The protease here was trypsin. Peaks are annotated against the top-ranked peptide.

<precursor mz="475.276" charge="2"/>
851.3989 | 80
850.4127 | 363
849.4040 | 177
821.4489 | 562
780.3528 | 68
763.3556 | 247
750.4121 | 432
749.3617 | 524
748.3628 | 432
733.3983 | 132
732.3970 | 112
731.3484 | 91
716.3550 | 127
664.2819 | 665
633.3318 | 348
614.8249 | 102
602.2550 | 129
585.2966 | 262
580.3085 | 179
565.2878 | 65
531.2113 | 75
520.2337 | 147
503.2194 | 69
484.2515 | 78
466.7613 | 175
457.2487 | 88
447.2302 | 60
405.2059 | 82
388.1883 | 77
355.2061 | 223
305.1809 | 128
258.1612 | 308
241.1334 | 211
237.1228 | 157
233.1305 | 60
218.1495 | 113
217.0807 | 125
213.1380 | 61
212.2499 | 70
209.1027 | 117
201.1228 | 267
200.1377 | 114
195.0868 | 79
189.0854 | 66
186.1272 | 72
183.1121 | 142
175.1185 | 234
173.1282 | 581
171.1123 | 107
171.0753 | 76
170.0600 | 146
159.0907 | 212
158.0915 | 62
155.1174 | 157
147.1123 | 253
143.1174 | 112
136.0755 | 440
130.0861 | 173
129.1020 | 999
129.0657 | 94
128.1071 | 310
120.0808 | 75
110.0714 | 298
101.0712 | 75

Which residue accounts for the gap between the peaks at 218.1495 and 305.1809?
The observed gap, 87.0314, agrees with the residue mass of serine (S), 87.0320.

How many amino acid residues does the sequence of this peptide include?
9 residues long.

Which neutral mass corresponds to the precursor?
Result 948.537 Da; calc: (m/z − 1.00728) × 2.

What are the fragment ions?
y1 +K 147.11
y2 +A 218.15
y3 +S 305.18
y5 +FQ 580.31
y7 +GI 750.41
y8 +A 821.45
b2 +KA 200.14
b7 732.40
y1-18 129.10
y1-17 130.09
y2-17 201.12
b2-17 183.11
precursor-17(2+) 466.76
imm. Q 101.07
imm. F 120.08

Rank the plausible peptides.
KAGIFQSAK, very strong, 99%

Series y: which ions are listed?
y1, y2, y3, y5, y7 and y8.